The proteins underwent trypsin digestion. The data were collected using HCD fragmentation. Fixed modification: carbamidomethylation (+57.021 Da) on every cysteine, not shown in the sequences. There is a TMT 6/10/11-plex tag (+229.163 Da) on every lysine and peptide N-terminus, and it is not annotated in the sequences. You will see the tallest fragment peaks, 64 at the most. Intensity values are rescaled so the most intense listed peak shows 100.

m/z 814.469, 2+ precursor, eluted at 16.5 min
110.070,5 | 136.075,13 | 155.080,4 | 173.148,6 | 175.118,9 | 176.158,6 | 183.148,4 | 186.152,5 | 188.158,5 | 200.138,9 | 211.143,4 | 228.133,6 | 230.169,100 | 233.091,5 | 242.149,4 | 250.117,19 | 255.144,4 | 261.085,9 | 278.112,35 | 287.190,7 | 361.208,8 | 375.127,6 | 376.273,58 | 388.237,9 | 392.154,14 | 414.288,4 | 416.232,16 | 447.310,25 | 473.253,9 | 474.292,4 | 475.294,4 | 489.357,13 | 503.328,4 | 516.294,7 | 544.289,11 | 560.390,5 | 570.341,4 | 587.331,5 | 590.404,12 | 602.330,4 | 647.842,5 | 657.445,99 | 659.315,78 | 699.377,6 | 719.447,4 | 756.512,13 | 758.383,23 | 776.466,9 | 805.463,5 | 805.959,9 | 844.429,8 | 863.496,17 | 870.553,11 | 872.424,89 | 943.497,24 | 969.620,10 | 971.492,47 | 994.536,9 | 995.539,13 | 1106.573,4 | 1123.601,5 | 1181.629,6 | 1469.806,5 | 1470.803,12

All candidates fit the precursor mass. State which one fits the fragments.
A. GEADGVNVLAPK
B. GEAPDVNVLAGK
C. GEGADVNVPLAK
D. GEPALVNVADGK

(C)
In terms of matched b and y ions, the counts are 11 for A, 3 for B, 16 for C and 3 for D.

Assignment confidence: 99%
Peak annotations: y1 at 376.27; y2 at 447.31; y3 at 560.39; y4 at 657.45; y5 at 756.51; y6 at 870.55; y7 at 969.62; b1 at 287.19; b2 at 416.23; b3 at 473.25; b4 at 544.29; b5 at 659.32; b6 at 758.38; b7 at 872.42; b8 at 971.49; b10 at 1181.63; a2 at 388.24; a4 at 516.29; a7 at 844.43; a8 at 943.50; p-H2O++ at 805.46; p-NH3++ at 805.96; internal-PL-CO at 183.15; internal-PL at 211.14; whole tag at 230.17